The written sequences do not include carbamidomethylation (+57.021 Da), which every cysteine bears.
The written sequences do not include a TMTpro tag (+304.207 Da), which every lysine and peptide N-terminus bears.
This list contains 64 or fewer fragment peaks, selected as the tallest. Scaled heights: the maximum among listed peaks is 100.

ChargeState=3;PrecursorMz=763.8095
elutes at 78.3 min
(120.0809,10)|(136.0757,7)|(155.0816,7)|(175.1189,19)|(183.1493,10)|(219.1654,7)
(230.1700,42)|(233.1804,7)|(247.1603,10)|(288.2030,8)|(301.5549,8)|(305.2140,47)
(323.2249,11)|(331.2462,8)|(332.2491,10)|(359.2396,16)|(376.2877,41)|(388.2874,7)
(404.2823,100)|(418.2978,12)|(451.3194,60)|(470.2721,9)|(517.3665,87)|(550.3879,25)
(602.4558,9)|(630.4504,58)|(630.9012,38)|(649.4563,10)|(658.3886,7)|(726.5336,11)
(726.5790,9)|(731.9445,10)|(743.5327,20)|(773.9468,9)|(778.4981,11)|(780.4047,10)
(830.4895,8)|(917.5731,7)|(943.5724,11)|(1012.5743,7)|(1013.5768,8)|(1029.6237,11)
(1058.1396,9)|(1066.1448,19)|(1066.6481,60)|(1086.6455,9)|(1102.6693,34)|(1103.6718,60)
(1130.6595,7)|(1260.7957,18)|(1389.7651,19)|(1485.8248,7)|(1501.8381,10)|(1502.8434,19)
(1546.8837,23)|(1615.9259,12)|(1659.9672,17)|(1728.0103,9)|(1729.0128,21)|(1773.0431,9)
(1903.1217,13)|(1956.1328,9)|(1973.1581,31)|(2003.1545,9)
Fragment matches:
451.3194 y1
550.3879 y2
649.4563 y3
778.4981 y4
1260.7957 y9
630.9012 y9++
1546.8837 y13
773.9468 y13++
1659.9672 y14
830.4895 y14++
1773.0431 y15
943.5724 y16++
404.2823 b1
517.3665 b2
630.4504 b3
743.5327 b4
1029.6237 b8
1086.6455 b9
917.5731 y5-NH3
376.2877 a1
602.4558 a3
305.2140 tag ion
Top candidate: VLIIGGGDGGVLREVVK
Estimated probability: 99%
Chemical formula: C91[13C]14H183N23[15N]4O28
Monoisotopic mass: 2288.4077 Da
Precursor error: -0.4 ppm
Share of listed intensity explained: 51%
Observed mass: 2288.407 Da
Order not shown by the fragments: G5-D8, G10-R13

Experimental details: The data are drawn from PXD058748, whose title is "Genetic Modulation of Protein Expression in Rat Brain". The origin of the sample is Rattus norvegicus. The sample: material: whole brain. Peptides were produced with trypsin as the protease. Spectra were recorded on Orbitrap Fusion using HCD fragmentation.